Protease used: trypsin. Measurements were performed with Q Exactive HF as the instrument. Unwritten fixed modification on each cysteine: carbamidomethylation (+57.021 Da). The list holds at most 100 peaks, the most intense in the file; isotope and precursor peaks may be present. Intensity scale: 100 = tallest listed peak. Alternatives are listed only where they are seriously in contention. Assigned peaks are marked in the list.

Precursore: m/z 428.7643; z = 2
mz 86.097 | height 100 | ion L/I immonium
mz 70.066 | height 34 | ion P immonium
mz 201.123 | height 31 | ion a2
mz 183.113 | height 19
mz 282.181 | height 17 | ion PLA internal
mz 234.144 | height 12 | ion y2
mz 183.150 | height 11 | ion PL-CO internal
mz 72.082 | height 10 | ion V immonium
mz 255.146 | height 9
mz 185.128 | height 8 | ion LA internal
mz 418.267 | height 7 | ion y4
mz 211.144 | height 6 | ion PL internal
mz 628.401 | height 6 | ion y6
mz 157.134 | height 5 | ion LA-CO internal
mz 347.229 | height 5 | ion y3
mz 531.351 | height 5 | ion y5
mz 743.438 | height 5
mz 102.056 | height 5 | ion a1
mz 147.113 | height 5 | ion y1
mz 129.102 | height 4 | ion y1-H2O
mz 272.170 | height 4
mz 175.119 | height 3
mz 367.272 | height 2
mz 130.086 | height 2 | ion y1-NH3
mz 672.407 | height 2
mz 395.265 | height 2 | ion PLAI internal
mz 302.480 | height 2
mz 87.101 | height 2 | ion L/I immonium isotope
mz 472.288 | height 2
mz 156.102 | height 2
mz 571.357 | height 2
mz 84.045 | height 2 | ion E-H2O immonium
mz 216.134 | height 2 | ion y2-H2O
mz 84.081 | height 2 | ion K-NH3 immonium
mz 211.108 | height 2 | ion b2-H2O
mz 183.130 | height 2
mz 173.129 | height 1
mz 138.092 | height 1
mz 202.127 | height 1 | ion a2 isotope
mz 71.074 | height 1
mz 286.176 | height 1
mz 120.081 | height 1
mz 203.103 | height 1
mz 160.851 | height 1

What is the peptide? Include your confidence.
EVPLAISK
Certainty: 0.90
Next best: LAPIMRR [0.05]
Different peptides fit this precursor.

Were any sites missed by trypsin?
None.

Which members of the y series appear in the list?
y1, y2, y3, y4, y5 and y6.

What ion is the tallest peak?
The ion L/I immonium gives the peak at m/z 86.097; it corresponds to the immonium ion of leucine or isoleucine.

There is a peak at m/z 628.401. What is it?
The signal at m/z 628.401 is annotated y6: the last 6 residues (PLAISK), charge 1+.